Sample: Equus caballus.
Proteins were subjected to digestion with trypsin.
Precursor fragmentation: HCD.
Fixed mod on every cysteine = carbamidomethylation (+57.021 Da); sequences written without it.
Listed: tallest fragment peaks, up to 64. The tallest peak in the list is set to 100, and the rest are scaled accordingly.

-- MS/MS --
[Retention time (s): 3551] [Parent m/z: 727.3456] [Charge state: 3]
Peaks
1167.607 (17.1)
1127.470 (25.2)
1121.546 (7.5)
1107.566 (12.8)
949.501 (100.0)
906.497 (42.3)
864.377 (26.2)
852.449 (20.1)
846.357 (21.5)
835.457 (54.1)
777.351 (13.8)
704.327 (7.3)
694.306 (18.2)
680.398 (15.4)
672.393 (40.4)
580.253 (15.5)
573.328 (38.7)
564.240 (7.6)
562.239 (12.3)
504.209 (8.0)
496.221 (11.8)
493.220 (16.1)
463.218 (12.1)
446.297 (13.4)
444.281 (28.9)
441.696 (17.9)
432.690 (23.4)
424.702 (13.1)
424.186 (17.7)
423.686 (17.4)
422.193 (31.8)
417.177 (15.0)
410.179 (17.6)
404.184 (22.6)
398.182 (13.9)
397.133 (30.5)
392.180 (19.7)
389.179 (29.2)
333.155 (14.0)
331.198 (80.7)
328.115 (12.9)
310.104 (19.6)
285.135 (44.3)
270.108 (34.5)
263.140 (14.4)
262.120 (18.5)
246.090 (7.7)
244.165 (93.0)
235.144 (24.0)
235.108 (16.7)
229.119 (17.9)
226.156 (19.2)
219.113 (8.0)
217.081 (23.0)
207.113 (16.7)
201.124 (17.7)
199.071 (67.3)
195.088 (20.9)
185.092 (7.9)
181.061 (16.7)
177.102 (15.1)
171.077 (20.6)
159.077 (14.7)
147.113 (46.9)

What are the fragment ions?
[(147.113, "y1"), (244.165, "y2"), (331.198, "y3"), (444.281, "y4"), (573.328, "y5"), (672.393, "y6"), (835.457, "y7"), (906.497, "y8"), (1167.607, "y11"), (285.135, "b2"), (422.193, "b3"), (694.306, "b6"), (398.182, "b7^2+"), (441.696, "b8^2+"), (1127.470, "b11"), (564.240, "b11^2+"), (226.156, "y2-H2O"), (404.184, "b3-H2O"), (777.351, "b7-H2O"), (389.179, "b7-H2O^2+"), (864.377, "b8-H2O"), (432.690, "b8-H2O^2+"), (159.077, "int. GT"), (185.092, "int. SP"), (195.088, "int. HG"), (201.124, "int. IS"), (207.113, "int. AY-CO"), (219.113, "int. FA"), (229.119, "int. VE"), (235.108, "int. AY"), (235.144, "int. YV-CO"), (246.090, "int. MGG"), (262.120, "int. GGF"), (263.140, "int. YV"), (333.155, "int. GGFA"), (392.180, "int. YVE"), (410.179, "int. HGTN"), (463.218, "int. AYVE")]

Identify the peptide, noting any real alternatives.
FHHGTNTSMGGFAYVEISPK
Est. probability: 0.99

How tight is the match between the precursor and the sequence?
The expected m/z is 727.3458, making the error -0.3 ppm.